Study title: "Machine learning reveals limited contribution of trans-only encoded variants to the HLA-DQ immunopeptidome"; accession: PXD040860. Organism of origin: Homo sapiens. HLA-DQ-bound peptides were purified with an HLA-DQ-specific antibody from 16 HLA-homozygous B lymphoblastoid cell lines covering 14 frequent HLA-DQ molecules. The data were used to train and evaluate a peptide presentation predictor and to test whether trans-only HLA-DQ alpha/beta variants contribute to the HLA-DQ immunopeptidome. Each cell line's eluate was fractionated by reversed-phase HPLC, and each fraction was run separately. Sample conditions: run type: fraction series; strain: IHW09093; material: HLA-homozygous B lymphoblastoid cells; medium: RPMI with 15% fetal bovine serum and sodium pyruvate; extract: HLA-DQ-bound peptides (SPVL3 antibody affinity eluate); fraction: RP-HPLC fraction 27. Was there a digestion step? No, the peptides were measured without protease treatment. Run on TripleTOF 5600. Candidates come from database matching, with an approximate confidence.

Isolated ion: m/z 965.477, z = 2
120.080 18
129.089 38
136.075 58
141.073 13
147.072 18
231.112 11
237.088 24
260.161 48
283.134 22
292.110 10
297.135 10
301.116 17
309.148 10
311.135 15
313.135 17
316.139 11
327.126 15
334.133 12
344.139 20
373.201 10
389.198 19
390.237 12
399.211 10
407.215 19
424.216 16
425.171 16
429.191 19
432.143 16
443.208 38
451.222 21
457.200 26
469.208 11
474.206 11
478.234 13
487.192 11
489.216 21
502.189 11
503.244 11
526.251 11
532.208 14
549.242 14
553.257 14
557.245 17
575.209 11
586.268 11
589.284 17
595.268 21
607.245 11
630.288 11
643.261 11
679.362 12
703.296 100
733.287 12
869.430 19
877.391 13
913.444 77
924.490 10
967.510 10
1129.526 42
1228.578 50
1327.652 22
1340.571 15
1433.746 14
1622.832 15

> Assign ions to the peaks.
147.07 y1 | 260.16 y2 | 327.13 b3 | 474.21 b4 | 703.30 b6 | 913.44 b8 | 1129.53 b10 | 1228.58 b11 | 1327.65 b12 | 586.27 y5-NH3 | 557.25 b5-H2O | 344.14 VDE internal | 443.21 EVVD internal | 120.08 immonium F

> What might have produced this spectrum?
NPDFTQPISEVVDEVIQ
Confidence: secure

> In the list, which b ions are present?
b3, b4, b6, b8, b10, b11 and b12.

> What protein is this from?
Actin-related protein 3 (ACTR3, P61158), residues 289 to 305.

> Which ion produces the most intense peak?
Ion: b6. m/z: 703.296. Corresponds to the first 6 residues (NPDFTQ), charge 1+.